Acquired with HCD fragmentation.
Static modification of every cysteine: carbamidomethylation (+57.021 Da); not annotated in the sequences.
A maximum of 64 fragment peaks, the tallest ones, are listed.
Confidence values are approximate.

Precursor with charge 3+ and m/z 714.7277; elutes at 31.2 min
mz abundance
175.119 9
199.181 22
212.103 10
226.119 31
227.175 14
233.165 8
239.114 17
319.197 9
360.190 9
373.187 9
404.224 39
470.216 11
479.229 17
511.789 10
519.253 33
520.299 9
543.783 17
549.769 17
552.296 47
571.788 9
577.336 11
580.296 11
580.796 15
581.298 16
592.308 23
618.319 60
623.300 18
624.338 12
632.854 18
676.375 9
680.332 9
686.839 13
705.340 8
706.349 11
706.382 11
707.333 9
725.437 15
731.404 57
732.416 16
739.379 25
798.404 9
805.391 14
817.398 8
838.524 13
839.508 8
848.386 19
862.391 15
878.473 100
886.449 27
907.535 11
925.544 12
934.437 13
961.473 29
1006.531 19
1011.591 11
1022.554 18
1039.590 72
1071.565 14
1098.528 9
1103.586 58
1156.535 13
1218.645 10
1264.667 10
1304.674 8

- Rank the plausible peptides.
  KRPTELLSNPQFIVDGATR
Probability correct: 0.99

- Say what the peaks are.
  y1 (175.119), internal-LL-CO (199.181), internal-NP (212.103), internal-PQ (226.119), internal-LL (227.175), internal-PQF (373.187), y4 (404.224), b9-NH3^2 (511.789), y5 (519.253), b9^2 (520.299), y10-NH3^2 (543.783), y10^2 (552.296), y6 (618.319), b11-NH3^2 (624.338), b11^2 (632.854), b12^2 (706.382), b6 (725.437), y7 (731.404), y8 (878.473), b8-H2O (907.535), b8 (925.544), y9 (1006.531), a9 (1011.591), b9-NH3 (1022.554), b9 (1039.590), y10 (1103.586)

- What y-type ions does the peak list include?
  y1, y4, y5, y6, y7, y8, y9 and y10.

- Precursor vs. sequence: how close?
  Theory gives m/z 714.7270; the error is then +0.9 ppm.

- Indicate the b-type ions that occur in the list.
  b6, b8, b9, b11 and b12.

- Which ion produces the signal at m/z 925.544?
  The peak at m/z 925.544 is b8: the first 8 residues (KRPTELLS), charge 1+.